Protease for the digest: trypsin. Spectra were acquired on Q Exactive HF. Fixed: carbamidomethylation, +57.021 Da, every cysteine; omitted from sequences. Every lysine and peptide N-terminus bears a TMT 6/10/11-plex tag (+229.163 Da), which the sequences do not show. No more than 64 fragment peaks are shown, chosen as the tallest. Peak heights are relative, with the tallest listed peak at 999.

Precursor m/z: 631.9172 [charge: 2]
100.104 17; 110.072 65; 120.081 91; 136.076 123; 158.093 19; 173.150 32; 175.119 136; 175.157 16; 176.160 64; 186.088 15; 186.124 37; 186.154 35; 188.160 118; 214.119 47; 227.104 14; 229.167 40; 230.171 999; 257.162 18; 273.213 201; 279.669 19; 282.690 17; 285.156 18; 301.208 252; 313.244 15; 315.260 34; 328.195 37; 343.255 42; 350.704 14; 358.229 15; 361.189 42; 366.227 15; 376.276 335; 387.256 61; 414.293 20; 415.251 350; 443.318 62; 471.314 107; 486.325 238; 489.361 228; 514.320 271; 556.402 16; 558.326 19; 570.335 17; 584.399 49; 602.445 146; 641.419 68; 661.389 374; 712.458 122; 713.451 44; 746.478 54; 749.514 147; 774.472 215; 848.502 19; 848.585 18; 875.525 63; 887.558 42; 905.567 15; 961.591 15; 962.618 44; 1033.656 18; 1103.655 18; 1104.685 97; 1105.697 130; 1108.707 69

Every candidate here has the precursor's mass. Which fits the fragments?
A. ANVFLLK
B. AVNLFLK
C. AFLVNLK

It's A: ANVFLLK. b and y ions with a match: 12 for A, 8 for B and 6 for C.

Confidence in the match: 0.99
Peak identities:
imm. F 120.081
NV-CO internal 186.124
NV internal 214.119
intact tag 230.171
a(1) 273.213
b(1) 301.208
NVF internal 361.189
y(1) 376.276
a(2) 387.256
b(2) 415.251
a(3) 486.325
y(2) 489.361
b(3) 514.320
y(3) 602.445
b(4) 661.389
a(5) 746.478
y(4) 749.514
b(5) 774.472
y(5) 848.585
b(6) 887.558
y(6) 962.618